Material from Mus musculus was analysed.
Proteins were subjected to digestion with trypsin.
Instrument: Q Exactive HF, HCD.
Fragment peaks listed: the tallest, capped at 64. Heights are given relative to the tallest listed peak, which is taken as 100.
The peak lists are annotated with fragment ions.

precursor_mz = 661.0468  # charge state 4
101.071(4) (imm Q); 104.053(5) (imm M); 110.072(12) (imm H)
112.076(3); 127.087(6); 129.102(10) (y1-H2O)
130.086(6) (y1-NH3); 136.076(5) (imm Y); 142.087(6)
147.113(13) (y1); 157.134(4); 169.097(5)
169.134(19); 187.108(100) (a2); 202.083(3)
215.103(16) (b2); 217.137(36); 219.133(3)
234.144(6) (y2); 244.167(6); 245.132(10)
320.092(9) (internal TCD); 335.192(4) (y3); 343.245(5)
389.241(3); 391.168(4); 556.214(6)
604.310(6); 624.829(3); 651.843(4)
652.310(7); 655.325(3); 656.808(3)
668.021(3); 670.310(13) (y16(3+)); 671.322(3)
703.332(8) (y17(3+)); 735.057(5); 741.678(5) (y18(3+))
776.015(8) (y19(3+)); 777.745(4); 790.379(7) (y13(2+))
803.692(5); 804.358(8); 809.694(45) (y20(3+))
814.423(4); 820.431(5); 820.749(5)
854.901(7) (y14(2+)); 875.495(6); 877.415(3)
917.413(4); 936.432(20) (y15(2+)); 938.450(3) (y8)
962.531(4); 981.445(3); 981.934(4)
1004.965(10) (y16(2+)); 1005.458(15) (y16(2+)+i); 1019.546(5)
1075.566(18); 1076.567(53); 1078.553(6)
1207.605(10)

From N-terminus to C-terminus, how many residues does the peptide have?
The peptide is 22 residues long.

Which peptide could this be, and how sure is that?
{"DVTCDVHYENYRAHCIQQMTSK": "99%"}